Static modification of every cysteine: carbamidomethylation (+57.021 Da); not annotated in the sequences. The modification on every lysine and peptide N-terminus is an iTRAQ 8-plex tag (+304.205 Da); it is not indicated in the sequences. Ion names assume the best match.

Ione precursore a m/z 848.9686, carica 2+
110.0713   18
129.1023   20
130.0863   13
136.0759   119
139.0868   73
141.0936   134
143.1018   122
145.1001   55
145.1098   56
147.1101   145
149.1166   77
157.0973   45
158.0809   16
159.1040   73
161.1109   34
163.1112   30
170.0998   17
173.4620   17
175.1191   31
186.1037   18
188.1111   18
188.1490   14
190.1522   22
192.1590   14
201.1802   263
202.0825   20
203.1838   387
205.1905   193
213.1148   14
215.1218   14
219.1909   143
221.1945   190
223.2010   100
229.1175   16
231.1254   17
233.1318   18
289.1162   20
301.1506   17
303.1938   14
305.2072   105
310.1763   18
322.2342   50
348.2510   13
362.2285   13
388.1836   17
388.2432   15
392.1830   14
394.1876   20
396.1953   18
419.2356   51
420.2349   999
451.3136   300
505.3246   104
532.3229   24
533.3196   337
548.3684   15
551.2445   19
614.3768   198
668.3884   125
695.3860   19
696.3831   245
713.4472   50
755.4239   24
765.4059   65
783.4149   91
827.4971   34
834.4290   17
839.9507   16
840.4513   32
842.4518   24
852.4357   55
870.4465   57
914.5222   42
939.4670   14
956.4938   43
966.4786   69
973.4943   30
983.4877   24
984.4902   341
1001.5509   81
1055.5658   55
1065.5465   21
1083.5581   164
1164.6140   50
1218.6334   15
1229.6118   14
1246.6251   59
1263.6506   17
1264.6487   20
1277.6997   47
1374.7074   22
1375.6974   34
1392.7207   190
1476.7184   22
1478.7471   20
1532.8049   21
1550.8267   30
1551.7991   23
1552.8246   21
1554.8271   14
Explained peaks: 451.3136 is y1 | 614.3768 is y2 | 713.4472 is y3 | 827.4971 is y4 | 914.5222 is y5 | 1001.5509 is y6 | 1164.6140 is y7 | 1277.6997 is y8 | 420.2349 is b1 | 533.3196 is b2 | 696.3831 is b3 | 783.4149 is b4 | 870.4465 is b5 | 984.4902 is b6 | 1083.5581 is b7 | 1246.6251 is b8 | 765.4059 is b4-H2O | 852.4357 is b5-H2O | 966.4786 is b6-H2O | 1065.5465 is b7-H2O | 505.3246 is a2 | 668.3884 is a3 | 755.4239 is a4 | 842.4518 is a5 | 956.4938 is a6 | 1055.5658 is a7 | 840.4513 is precursor-NH3++ | 202.0825 is internal SN | 301.1506 is internal SNV | 388.1836 is internal SSNV | 136.0759 is Imm-Y
Ranking:
* DLYSSNVYK, 0.99
Modified residues: only the fixed ones
Molecular formula: C63[13C]14H121N17[15N]2O23
Explained intensity: 53%
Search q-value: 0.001
Order not fixed by the main ion series: none

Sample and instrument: Organism of origin: Sus scrofa domesticus. Sample conditions: run type: fraction series; strain: Duroc x Landrace x Large White crossbred; material: longissimus dorsi skeletal muscle; multiplexed diets: control (1.31% lysine), lysine deficiency (0.83% lysine), lysine rescue, pooled reference; fraction: 12. The enzyme used for digestion was trypsin. The measurements used Orbitrap Fusion as the mass spectrometer and HCD for fragmentation.